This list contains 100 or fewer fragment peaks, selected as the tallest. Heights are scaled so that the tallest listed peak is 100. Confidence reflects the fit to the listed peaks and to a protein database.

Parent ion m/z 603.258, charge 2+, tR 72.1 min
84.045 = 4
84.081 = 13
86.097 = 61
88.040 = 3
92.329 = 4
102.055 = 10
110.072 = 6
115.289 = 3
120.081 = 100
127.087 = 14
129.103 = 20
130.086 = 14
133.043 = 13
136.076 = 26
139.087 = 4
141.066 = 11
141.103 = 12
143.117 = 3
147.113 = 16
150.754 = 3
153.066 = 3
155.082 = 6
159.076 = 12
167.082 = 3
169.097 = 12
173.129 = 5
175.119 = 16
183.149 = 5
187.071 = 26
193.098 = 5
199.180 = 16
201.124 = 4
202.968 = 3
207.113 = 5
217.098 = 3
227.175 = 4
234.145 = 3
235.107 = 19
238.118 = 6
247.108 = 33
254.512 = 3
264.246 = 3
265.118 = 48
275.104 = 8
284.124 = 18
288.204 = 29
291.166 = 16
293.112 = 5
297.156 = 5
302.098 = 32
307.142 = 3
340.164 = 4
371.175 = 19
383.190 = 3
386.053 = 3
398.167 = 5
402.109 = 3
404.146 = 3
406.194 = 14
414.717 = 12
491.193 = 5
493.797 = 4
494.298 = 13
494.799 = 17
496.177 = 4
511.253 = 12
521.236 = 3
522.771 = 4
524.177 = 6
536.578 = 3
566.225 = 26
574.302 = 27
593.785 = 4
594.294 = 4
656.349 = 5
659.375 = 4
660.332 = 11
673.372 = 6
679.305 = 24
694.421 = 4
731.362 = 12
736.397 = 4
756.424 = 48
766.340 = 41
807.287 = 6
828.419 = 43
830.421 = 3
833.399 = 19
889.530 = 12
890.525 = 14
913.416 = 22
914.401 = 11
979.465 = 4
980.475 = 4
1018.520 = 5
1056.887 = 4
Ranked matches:
1. EYFSLC(+57.02)DGSK [0.90]
Molecular formula: C52H76N12O19S
Share of listed intensity explained: 41%
From protein: Nesprin-2 (Syne2, Q6ZWQ0)
Measured neutral mass: 1204.501 Da
Annotation: y1 147.113; y2 234.145; y3 291.166; y4 406.194; y5 566.225; y6 679.305; y7 766.340; y8 913.416; b2 293.112; y1-H2O 129.103; y1-NH3 130.086; b2-H2O 275.104; a1 102.055; a2 265.118; internal YFSL 511.253; E-H2O immonium 84.045; K-NH3 immonium 84.081; L/I immonium 86.097; D immonium 88.040; F immonium 120.081; C(cam) immonium 133.043; Y immonium 136.076

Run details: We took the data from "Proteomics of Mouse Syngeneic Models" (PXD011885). Species: Mus musculus. Proteins were proteolysed with trypsin. The instrument in this experiment was Q Exactive; ions were fragmented by HCD.